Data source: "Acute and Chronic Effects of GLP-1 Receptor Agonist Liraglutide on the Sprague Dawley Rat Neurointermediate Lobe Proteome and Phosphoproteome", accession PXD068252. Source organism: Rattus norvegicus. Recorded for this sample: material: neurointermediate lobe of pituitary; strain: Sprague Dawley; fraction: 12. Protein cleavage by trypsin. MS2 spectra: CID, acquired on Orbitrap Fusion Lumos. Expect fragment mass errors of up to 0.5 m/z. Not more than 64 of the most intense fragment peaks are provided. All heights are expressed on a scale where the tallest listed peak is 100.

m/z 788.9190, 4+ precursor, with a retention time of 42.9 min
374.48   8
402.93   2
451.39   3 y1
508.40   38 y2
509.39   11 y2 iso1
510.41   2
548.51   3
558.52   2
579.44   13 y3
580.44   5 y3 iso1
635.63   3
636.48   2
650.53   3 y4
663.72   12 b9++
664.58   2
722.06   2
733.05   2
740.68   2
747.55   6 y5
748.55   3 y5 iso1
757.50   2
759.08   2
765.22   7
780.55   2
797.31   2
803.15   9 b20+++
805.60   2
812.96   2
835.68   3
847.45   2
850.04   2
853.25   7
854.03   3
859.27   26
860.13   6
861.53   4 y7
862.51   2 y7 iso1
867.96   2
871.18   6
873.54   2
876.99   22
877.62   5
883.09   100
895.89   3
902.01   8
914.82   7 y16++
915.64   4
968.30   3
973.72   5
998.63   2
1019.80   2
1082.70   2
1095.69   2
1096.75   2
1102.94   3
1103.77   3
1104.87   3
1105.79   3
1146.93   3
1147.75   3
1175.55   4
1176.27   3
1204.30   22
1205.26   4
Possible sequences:
1. TEGHEEK[TMTpro]PLPPAQSQTQEGGPAAGK[TMTpro] (prob. 0.90)
Modified residues: a TMTpro tag on K7 and a TMTpro tag on K25
Molecular formula: C123[13C]14H220N34[15N]4O46
Theoretical neutral mass: 3151.6395 Da
Mass error: +2.3 ppm
Intensity explained: 26%
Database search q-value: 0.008
Protein: Microtubule-associated protein 6 (Map6, Q63560)
Organism: Rattus norvegicus
Precursor neutral mass: 3151.647 Da
Order not fixed by the main ion series: T1-L9, P10-E18